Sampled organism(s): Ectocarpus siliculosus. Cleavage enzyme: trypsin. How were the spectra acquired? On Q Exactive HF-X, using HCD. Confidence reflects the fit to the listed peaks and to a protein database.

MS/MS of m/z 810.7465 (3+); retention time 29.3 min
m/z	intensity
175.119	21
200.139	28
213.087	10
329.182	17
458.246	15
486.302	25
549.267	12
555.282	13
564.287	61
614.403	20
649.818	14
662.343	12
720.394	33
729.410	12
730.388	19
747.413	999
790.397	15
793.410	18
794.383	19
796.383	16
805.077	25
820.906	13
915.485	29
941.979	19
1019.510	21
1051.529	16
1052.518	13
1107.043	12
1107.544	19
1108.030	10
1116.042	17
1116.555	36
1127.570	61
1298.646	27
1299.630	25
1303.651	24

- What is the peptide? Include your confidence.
  AKEGYLQTQIGNPDGEDKPNKK, probability 99%

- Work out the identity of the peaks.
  {"200.139": "b2", "329.182": "b3", "458.246": "y8++", "486.302": "y4", "549.267": "b5", "555.282": "y10-H2O++", "564.287": "y10++", "614.403": "y5", "649.818": "y12++", "662.343": "b6", "790.397": "b7", "805.077": "p-NH3+++", "820.906": "y15++", "915.485": "y8", "1019.510": "b9", "1051.529": "y19++", "1107.043": "y20-H2O++", "1107.544": "y20-NH3++", "1116.042": "y20++", "1127.570": "y10", "1298.646": "y12", "1303.651": "b12"}

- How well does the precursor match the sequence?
  m/z (calc) = 810.7468; error = -0.4 ppm.

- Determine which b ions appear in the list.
  b2, b3, b5, b6, b7, b9 and b12.

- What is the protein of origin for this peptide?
  fructose-bisphosphate aldolase (Esi_0138_0072, D7FJY2), residues 263 to 284.

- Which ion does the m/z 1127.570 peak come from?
  The annotation at m/z 1127.570 is y10, which stands for the last 10 residues (PDGEDKPNKK), charge 1+.